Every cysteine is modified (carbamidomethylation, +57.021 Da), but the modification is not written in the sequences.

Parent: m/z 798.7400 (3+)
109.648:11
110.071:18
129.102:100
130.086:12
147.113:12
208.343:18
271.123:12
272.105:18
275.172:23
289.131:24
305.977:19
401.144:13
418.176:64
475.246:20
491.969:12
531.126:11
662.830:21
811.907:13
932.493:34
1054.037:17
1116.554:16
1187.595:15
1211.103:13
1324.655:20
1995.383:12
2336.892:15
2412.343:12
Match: CKEIGAIAQVHAENGDLIAEGAK
Probability: 0.90
Elemental formula: C101H168N30O35S
Bond coverage: 10 of 22
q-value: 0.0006
Source protein: Dihydropyrimidinase (DPYS, Q14117)
Protein positions: 182-204
Measured neutral mass: 2393.198 Da
Residues the ladder does not order: C1-K2, G5-I7, A8-V10, E13-I18, A19-E20, G21-A22
Assignments:
| m/z | ion |
|---|---|
| 129.102 | y1-H2O |
| 418.176 | b3 |
| 932.493 | y19^2 |
| 289.131 | b2 |
| 275.172 | y3 |
| 662.830 | y13^2 |
| 1324.655 | y13 |
| 475.246 | y5 |
| 110.071 | H immonium |
| 272.105 | b2-NH3 |
| 1116.554 | y11 |
| 1187.595 | y12 |
| 811.907 | y16^2 |
| 401.144 | b3-NH3 |
| 271.123 | b2-H2O |
| 147.113 | y1 |
| 130.086 | y1-NH3 |

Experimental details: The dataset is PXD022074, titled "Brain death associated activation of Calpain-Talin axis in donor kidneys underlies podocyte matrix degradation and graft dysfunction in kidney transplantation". The biological source of the sample is Homo sapiens. Sample details: run type: fraction series; material: kidney cortex biopsy, pooled; fraction: gel slice 12. Proteolysis was carried out with trypsin. Note that the instrument was Q Exactive HF.